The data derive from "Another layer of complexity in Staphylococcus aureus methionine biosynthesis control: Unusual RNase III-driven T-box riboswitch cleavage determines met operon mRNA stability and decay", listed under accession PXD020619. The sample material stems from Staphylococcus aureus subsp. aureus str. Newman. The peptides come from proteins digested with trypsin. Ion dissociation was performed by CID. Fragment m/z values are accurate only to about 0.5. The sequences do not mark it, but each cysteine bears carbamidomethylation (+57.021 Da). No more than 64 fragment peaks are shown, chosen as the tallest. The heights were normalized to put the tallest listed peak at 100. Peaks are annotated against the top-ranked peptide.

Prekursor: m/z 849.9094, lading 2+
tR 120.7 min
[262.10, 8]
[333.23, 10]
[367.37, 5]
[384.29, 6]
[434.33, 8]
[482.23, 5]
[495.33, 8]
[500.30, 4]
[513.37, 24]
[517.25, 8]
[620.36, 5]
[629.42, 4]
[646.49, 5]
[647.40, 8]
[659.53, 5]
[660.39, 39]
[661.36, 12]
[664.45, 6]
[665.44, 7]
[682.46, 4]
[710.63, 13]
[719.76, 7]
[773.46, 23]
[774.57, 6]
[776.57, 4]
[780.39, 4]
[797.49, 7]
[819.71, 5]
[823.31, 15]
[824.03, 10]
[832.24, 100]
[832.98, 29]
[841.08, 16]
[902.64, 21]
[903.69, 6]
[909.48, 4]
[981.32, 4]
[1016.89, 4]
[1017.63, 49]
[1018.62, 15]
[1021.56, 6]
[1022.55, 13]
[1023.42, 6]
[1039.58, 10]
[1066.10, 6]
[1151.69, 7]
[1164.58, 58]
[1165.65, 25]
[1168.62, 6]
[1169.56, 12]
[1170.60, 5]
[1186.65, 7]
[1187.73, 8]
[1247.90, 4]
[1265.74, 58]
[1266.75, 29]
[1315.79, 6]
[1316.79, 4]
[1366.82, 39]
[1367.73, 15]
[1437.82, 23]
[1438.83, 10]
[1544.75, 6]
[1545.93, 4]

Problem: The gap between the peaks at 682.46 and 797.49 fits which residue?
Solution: For a gap of 115.03, the match is aspartate (D), with residue mass 115.03.

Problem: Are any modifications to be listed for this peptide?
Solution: The answer is yes: a heavy SILAC label on K14.

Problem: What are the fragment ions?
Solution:
- b2+, 262.10
- b3+, 333.23
- y3-NH3+, 367.37
- y3+, 384.29
- b4+, 434.33
- y4-H2O+, 495.33
- y8-H2O++, 500.30
- y4+, 513.37
- b5-H2O+, 517.25
- y5+, 660.39
- y5+ iso1, 661.36
- b6-H2O+, 664.45
- b6-NH3+, 665.44
- b6+, 682.46
- y12-H2O++, 710.63
- y6+, 773.46
- y6+ iso1, 774.57
- y13++, 776.57
- b7-NH3+, 780.39
- b7+, 797.49
- precursor-H2O++, 841.08
- y7+, 902.64
- y7+ iso1, 903.69
- b8-NH3+, 909.48
- y8+, 1017.63
- y8+ iso1, 1018.62
- b9-H2O+, 1021.56
- b9-NH3+, 1022.55
- b9-NH3+ iso1, 1023.42
- b9+, 1039.58
- y9+, 1164.58
- y9+ iso1, 1165.65
- b10-H2O+, 1168.62
- b10-NH3+, 1169.56
- b10-NH3+ iso1, 1170.60
- b10+, 1186.65
- y10+, 1265.74
- y10+ iso1, 1266.75
- b11+, 1315.79
- b11+ iso1, 1316.79
- y11+, 1366.82
- y11+ iso1, 1367.73
- y12+, 1437.82
- y12+ iso1, 1438.83
- b13+, 1544.75
- b13+ iso1, 1545.93

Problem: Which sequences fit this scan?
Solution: FNATTFDELFEQTK(+8)
Estimated confidence: high

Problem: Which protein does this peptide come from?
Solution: Uncharacterized protein (NWMN_1354, A0A0H3KCS1), residues 63 to 76.